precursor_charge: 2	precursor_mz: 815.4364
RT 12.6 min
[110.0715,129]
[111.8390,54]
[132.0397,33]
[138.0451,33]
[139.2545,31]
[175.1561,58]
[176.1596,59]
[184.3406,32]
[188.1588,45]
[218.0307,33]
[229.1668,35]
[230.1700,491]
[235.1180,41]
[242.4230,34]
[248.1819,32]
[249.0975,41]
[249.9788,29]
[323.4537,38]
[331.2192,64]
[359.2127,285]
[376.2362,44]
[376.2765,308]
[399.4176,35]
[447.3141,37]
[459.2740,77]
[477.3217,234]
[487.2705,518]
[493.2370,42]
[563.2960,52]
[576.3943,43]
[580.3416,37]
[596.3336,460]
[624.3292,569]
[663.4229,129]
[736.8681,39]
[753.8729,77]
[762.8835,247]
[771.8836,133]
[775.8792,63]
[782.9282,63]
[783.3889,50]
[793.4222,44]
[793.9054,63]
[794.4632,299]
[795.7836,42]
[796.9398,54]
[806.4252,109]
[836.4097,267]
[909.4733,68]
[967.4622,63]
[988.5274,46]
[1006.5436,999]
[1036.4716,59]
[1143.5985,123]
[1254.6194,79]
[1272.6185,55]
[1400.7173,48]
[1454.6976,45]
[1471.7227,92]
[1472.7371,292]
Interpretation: [TMT6plex]-EQHPDMSVTK[TMT6plex] (0.99)
Mods: a TMT 6/10/11-plex tag on the N-terminus and a TMT 6/10/11-plex tag on K10; Chemical formula: C64[13C]8H118N16[15N]2O22S; Monoisotopic mass: 1628.8598 Da; Error: -0.9 ppm; Share of listed intensity explained: 69%; Neutral mass: 1628.858 Da; Order not shown by the fragments: P4-D5
Peak labels:
  110.0715 imm(H)
  230.1700 whole tag
  235.1180 int HP
  331.2192 a1
  359.2127 b1
  376.2765 y1
  459.2740 a2
  477.3217 y2
  487.2705 b2
  563.2960 y8-H2O 2+
  576.3943 y3
  596.3336 a3
  624.3292 b3
  663.4229 y4
  794.4632 y5
  806.4252 prec-H2O 2+
  836.4097 b5
  988.5274 y7-H2O
  1006.5436 y7
  1036.4716 b7-H2O
  1143.5985 y8

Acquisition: This sample is of Gallus gallus origin. Sample conditions: strain: specific-pathogen-free chicken; material: bursa of Fabricius; fraction: 5. Proteins were proteolysed with trypsin. Which instrument and fragmentation? Q Exactive Plus and HCD.